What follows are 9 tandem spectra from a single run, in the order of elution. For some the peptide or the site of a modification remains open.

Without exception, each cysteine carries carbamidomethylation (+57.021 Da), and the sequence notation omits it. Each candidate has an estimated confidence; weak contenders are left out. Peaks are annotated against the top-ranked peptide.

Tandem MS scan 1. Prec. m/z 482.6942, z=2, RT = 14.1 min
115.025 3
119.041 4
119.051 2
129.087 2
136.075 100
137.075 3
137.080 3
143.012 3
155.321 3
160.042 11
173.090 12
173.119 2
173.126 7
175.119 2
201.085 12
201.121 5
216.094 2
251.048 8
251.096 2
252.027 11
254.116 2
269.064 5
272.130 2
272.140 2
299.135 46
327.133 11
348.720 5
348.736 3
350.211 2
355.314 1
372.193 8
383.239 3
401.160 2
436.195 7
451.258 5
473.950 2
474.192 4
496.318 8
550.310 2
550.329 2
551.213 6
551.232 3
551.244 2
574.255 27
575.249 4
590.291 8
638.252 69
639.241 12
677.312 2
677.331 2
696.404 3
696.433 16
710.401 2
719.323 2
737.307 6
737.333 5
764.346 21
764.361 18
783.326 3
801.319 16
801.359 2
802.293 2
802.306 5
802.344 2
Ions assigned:
  175.119 y1 +R
  436.195 y3 +M[Oxidation]N
  551.232 y4 +D
  638.252 y5 +S
  801.319 y6 +Y
  401.160 y6²⁺
  327.133 b2 +YY
  272.140 y2-NH3
  372.193 y3-CH4SO
  574.255 y5-CH4SO
  299.135 a2
  136.075 immonium Y
  137.075 immonium Y+i
  137.080 immonium Y+i
  575.249 y5-CH4SO+i
Best match: YYSDM[Oxidation]NR, 85%; something else, 15%
Mass error: -1.8 ppm | Residues whose order the peaks leave open: M5-N6

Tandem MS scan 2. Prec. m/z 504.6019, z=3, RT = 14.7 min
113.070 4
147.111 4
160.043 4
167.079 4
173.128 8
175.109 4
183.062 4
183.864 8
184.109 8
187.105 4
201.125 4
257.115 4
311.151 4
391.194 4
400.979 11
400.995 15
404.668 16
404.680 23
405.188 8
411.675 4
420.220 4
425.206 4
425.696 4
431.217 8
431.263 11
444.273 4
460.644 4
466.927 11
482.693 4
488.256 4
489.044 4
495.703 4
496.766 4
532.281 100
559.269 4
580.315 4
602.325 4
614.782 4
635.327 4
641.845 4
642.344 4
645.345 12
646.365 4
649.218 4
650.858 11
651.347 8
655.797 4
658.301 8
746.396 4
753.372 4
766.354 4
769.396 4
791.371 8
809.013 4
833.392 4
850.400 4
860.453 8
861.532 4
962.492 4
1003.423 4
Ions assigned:
  431.217 y4
  532.281 y5 +T
  645.345 y6 +I
  746.396 y7 +T
  860.453 y8 +N
  602.325 y11²⁺ +NKT
  650.858 y12²⁺ +P
  766.354 b7
  641.845 y12-H2O²⁺
  642.344 y12-NH3²⁺
  405.188 b4-H2O
  635.327 b6-NH3
  850.400 b8-NH3
  425.206 b8-H2O²⁺
  425.696 b8-NH3²⁺
  962.492 b9-H2O
  184.109 a2
Best match: NPPNKTNTITAQGR, 90%
Mass error: -0.9 ppm | Residues whose order the peaks leave open: N1-P2, N4-T6, A11-R14

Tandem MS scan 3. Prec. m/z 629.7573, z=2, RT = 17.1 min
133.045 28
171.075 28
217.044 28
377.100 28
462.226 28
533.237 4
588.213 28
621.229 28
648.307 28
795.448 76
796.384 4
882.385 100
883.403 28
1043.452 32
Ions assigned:
  462.226 y5
  648.307 y7 +DA
  882.385 y9 +SF
  377.100 b3 +TDC
  621.229 p-NH3²⁺
  133.045 immonium C(cam)
  883.403 y9+i
Best match: TDCSFDASGNGK, 75%; something else, 25%

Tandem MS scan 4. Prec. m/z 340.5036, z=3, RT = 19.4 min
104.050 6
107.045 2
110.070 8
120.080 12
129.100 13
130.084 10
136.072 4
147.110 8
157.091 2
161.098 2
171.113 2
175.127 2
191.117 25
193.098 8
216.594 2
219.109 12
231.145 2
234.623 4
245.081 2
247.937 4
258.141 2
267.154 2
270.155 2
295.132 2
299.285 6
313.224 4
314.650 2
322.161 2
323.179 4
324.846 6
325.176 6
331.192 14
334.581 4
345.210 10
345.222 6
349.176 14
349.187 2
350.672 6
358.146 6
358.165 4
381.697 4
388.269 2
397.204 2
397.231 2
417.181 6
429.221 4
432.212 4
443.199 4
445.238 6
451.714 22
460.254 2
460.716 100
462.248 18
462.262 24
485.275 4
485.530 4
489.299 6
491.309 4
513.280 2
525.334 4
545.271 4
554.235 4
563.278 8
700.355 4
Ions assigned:
  147.110 y1 +K
  462.248 y3 +WE
  563.278 y4 +T
  700.355 y5 +H
  350.672 y5²⁺
  432.212 y6²⁺ +Y
  460.716 y7²⁺ +G
  130.084 y1-NH3
  258.141 y2-H2O
  545.271 y4-H2O
  451.714 y7-H2O²⁺
  129.100 a2
  358.146 int(GYH)
  417.181 int(TWE)
  554.235 int(HTWE)
  110.070 immonium H
Best match: VGYHTWEK, 95%
Mass error: +1.7 ppm | Residues whose order the peaks leave open: W6-E7

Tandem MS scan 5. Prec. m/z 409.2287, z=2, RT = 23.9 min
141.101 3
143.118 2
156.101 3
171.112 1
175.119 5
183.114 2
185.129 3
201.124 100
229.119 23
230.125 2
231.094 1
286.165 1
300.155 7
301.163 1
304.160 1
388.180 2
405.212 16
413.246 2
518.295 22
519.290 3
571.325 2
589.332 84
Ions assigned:
  175.119 y1 +R
  304.160 y2 +E
  405.212 y3 +T
  518.295 y4 +L
  589.332 y5 +A
  229.119 b2 +DI
  300.155 b3 +A
  413.246 b4 +L
  388.180 y3-NH3
  571.325 y5-H2O
  286.165 y5-H2O²⁺
  201.124 a2
  185.129 int(IA)
  231.094 int(TE)
  230.125 b2+i
  301.163 b3+i
  519.290 y4+i
Best match: DIALTER, 85%; something else, 15%
Mass error: +10.6 ppm | Residues whose order the peaks leave open: D1-I2

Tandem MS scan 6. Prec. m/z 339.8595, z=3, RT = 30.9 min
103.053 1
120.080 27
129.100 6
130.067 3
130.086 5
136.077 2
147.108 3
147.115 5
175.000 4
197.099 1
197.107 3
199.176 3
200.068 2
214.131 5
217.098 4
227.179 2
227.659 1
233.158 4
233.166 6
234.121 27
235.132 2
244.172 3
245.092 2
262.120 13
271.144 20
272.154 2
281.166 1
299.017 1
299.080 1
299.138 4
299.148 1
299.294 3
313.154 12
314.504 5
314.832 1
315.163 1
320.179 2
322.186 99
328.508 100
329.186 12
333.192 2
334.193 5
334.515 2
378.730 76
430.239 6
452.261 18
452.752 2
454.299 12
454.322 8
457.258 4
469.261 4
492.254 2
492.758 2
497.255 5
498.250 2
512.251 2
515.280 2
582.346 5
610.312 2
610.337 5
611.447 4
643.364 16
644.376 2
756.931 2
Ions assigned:
  147.115 y1 +K
  333.192 y2 +W
  430.239 y3 +P
  643.364 y5 +GR
  322.186 y5²⁺
  378.730 y6²⁺ +L
  452.261 y7²⁺ +F
  262.120 b2 +NF
  129.100 y1-H2O
  130.086 y1-NH3
  245.092 b2-NH3
  234.121 a2
  214.131 int(GR)
  497.255 int(GRPW)
  120.080 immonium F
  498.250 int(GRPW)+i
  644.376 y5+i
Best match: NFLGRPWK, 95%
Mass error: +1.1 ppm | Residues whose order the peaks leave open: G4-R5

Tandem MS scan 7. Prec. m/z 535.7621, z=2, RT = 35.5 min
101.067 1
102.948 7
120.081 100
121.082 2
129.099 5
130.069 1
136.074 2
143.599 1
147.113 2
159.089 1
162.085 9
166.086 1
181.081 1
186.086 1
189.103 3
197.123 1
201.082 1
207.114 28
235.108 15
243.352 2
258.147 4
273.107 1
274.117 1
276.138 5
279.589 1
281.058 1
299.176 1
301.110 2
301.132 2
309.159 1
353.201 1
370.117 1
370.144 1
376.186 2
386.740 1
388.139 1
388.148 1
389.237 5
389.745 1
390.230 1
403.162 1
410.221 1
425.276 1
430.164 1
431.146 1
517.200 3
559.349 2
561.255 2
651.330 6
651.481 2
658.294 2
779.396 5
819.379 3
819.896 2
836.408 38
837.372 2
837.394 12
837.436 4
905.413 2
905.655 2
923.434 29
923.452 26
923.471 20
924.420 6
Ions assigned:
  147.113 y1 +K
  389.237 y3 +LE
  651.330 y5 +DF
  779.396 y6 +Q
  836.408 y7 +G
  923.452 y8 +S
  235.108 b2 +FS
  924.420 b8
  129.099 y1-H2O
  258.147 y2-H2O
  819.379 y7-NH3
  905.413 y8-H2O
  274.117 b3-H2O
  403.162 b4-NH3
  517.200 b5-H2O
  207.114 a2
  186.086 int(GQ)
  301.110 int(GQD)
  376.186 int(DFL)
  388.148 int(SGQD)
  120.081 immonium F
  121.082 immonium F+i
Best match: FSGQDFLEK, 95%
Mass error: +1.5 ppm | From protein: Trichome birefringence-like N-terminal domain-containing protein (VitviT2T_017506, A0ABY9CUE3) | Position in protein: 85-93 | Residues whose order the peaks leave open: D5-F6, L7-E8

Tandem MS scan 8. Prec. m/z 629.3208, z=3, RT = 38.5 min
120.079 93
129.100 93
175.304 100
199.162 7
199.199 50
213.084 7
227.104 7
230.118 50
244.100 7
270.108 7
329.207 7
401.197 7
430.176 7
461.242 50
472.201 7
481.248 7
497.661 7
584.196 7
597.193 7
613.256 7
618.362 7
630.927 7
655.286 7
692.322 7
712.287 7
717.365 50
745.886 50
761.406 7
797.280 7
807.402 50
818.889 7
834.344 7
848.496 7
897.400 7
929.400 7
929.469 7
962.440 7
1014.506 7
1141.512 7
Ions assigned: none
Best match: unidentified

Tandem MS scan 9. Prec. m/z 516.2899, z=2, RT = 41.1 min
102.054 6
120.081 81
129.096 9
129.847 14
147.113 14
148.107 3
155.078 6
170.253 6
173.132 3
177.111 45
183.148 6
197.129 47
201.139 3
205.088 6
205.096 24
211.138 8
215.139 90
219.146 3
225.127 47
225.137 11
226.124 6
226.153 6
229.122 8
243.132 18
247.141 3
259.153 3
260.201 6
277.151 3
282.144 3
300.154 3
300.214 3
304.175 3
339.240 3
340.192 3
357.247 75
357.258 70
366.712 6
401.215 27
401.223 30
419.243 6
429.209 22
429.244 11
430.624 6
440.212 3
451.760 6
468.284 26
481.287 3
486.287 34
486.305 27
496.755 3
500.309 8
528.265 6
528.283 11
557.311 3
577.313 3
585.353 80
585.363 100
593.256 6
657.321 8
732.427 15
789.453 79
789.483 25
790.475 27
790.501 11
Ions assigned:
  147.113 y1 +K
  260.201 y2 +L
  357.247 y3 +P
  486.287 y4 +E
  585.363 y5 +V
  732.427 y6 +F
  366.712 y6²⁺
  789.453 y7 +G
  451.760 y8²⁺ +L
  243.132 b2 +EL
  300.154 b3 +G
  339.240 y3-H2O
  468.284 y4-H2O
  225.127 b2-H2O
  282.144 b3-H2O
  429.209 b4-H2O
  528.283 b5-H2O
  657.321 b6-H2O
  102.054 a1
  215.139 a2
  205.096 int(GF)
  219.146 int(FV-CO)
  247.141 int(FV)
  120.081 immonium F
Best match: ELGFVEPLK, 98%
Mass error: -4.5 ppm | From protein: GDSL esterase/lipase (VitviT2T_000615, A0ABY9BCZ8) | Position in protein: 295-303 | Residues whose order the peaks leave open: none

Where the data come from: Source species: Vitis vinifera. The study optimises a vacuum-infiltration-centrifugation method to extract apoplastic fluid from grapevine leaves for simultaneous proteome and metabolome profiling. Two cultivars, Trincadeira and Regent, were sampled from clonal plants. Proteins were fractionated by 1D gel and digested in-gel. Sample conditions: material: leaf apoplastic fluid; extract: apoplastic proteins, methanol/ammonium acetate precipitated, in-gel trypsin digest. The proteins underwent trypsin digestion. Mass spectrometer used: TripleTOF 6600.